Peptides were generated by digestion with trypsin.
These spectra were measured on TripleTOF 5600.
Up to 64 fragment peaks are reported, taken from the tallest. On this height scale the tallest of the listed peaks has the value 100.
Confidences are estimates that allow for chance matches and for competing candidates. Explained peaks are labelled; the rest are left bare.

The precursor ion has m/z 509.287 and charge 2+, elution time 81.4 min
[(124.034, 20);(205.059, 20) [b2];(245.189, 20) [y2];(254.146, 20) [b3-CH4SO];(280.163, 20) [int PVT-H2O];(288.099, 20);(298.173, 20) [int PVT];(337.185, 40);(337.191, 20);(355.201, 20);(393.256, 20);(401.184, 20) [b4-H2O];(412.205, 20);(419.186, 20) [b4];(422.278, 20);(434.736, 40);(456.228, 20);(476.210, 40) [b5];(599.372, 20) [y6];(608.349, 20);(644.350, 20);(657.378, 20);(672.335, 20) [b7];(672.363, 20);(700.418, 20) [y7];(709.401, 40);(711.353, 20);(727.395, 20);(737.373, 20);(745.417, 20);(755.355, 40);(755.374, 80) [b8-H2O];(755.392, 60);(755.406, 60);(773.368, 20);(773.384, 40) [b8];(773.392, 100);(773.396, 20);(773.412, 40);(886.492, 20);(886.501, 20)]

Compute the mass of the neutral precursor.
(m/z − 1.00728) × 2 = 1016.559 Da.

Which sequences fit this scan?
GM[Oxidation]LTGPVTIL - very strong

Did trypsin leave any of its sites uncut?
No.

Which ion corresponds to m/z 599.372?
m/z 599.372 = y6; the last 6 residues (GPVTIL), charge 1+.

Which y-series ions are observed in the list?
y2, y6 and y7.

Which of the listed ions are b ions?
b2, b4, b5, b7 and b8.